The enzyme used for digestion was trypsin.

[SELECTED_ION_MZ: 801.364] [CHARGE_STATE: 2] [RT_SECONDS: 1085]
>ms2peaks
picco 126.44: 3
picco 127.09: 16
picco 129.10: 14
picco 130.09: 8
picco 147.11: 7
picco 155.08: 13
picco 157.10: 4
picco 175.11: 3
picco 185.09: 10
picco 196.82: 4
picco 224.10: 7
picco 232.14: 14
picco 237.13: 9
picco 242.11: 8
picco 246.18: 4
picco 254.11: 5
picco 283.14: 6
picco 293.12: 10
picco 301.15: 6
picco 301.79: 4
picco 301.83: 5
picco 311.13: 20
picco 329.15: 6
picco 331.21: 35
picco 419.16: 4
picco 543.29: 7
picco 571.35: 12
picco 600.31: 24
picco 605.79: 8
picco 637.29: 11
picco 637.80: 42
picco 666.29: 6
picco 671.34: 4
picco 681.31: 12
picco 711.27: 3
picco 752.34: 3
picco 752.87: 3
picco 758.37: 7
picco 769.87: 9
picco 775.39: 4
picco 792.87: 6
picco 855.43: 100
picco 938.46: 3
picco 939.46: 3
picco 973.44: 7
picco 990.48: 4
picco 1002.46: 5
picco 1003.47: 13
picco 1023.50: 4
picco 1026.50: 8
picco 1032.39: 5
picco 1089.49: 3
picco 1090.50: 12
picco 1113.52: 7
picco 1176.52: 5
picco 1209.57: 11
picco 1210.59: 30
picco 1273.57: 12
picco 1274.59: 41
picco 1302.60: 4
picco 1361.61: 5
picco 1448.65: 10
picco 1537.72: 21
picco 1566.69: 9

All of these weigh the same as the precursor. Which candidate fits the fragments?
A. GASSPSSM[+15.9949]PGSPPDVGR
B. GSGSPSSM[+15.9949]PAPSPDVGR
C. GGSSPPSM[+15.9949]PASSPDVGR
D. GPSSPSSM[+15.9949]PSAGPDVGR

Option D: GPSSPSSM[+15.9949]PSAGPDVGR.

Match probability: 0.99
Assigned peaks: 127.09 [a(2)], 129.10 [VG-CO internal], 155.08 [b(2)], 157.10 [VG internal], 185.09 [PS internal], 224.10 [b(3)-H2O], 232.14 [y(2)], 242.11 [b(3)], 301.15 [a(4)], 311.13 [b(4)-H2O], 329.15 [b(4)], 331.21 [y(3)], 419.16 [PSSM[+15.9949] internal], 543.29 [y(5)], 600.31 [y(6)], 637.29 [y(13)++], 671.34 [y(7)], 758.37 [y(8)], 855.43 [y(9)], 938.46 [y(10)-CH4SO], 1002.46 [y(10)], 1089.49 [y(11)], 1176.52 [y(12)], 1209.57 [y(13)-CH4SO], 1273.57 [y(13)]